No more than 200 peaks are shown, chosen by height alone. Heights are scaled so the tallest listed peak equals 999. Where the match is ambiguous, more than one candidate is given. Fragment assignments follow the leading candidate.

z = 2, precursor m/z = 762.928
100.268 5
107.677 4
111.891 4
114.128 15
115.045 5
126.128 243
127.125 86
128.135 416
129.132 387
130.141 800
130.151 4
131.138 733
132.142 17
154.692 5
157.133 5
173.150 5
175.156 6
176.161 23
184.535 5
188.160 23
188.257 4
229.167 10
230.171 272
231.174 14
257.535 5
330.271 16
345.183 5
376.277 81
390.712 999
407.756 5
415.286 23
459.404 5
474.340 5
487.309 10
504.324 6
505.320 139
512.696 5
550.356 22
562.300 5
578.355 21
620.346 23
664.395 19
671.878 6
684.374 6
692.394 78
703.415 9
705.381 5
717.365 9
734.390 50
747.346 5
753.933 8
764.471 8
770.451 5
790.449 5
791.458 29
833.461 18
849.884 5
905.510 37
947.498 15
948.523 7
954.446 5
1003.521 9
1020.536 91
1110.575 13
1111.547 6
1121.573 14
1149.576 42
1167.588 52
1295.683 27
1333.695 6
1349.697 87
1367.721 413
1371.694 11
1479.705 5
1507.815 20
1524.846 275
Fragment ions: 376.277: y1, 505.320: y2, 620.346: y3, 734.390: y4, 833.461: y5, 947.498: y6, 1110.575: y7, 1167.588: y8, 415.286: b2, 578.355: b3, 692.394: b4, 791.458: b5, 905.510: b6, 1020.536: b7, 1149.576: b8, 487.309: y2-H2O, 717.365: y4-NH3, 330.271: a1, 550.356: a3, 1524.846: parent, 230.171: whole tag, 126.128: tag reporter, 127.125: tag reporter, 128.135: tag reporter, 129.132: tag reporter, 130.141: tag reporter, 131.138: tag reporter, 132.142: tag reporter+i, 231.174: whole tag+i
Likeliest peptide: K[TMT6plex]GYNVNDEK[TMT6plex] (85%); alternatively [TMT6plex]-KGYNVNDEK[TMT6plex] (15%)
Chemical formula: C61[13C]8H111N15[15N]2O21
Calculated mass: 1523.8350 Da
Intensity explained: 68%
Backbone bonds with an ion: 8 of 8
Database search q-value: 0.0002
Protein: Brain acid soluble protein 1 (Basp1, Q91XV3)
Observed mass: 1523.841 Da
Residues the ladder does not order: none

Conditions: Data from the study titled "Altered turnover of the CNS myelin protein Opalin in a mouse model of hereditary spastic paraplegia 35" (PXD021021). The sample originates from Mus musculus. The sample: material: brain myelin; mixed conditions: wild type and FA2H knockout at 6, 13 and 17 months. Enzyme used for proteolysis: trypsin. Instrument = LTQ Orbitrap Velos. Fragment m/z values are singly charged equivalents where a charge could be assigned, and as recorded otherwise.